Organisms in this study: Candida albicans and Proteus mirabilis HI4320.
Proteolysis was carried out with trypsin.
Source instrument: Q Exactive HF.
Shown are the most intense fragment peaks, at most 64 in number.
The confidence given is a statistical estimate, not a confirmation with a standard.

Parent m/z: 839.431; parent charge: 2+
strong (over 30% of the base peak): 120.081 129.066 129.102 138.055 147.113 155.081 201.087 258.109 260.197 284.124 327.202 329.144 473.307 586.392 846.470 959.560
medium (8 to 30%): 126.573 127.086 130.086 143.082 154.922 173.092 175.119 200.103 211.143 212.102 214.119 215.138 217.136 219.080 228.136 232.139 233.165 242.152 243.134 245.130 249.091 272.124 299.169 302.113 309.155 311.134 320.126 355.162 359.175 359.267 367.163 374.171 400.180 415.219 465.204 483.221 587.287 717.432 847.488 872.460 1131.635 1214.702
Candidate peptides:
- GAEAAM(+15.99)TALEMINVLK, firm
PTMs: oxidation on M6
Formula: C71H124N18O24S2
Theoretical neutral mass: 1676.8477 Da
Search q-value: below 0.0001
Measured neutral mass: 1676.847 Da
Fragment matches: {"129.07": "b2", "129.10": "y1-18", "130.09": "y1-17", "143.08": "internal AA", "147.11": "y1", "155.08": "internal TA-18", "173.09": "internal TA", "201.09": "internal AE", "214.12": "internal NV", "215.14": "internal LE-28", "217.14": "internal MI-28", "219.08": "internal AM(+15.99)", "228.14": "internal IN", "243.13": "internal LE", "245.13": "internal MI", "249.09": "internal M(+15.99)T", "258.11": "b3", "260.20": "y2", "272.12": "internal AEA", "311.13": "b4-18", "320.13": "internal AM(+15.99)T", "327.20": "internal INV", "329.14": "b4", "359.18": "internal MIN", "359.27": "y3", "400.18": "b5", "415.22": "internal TALE", "473.31": "y4", "483.22": "b6-64", "586.39": "y5", "717.43": "y6", "846.47": "y7", "959.56": "y8", "1131.64": "y10"}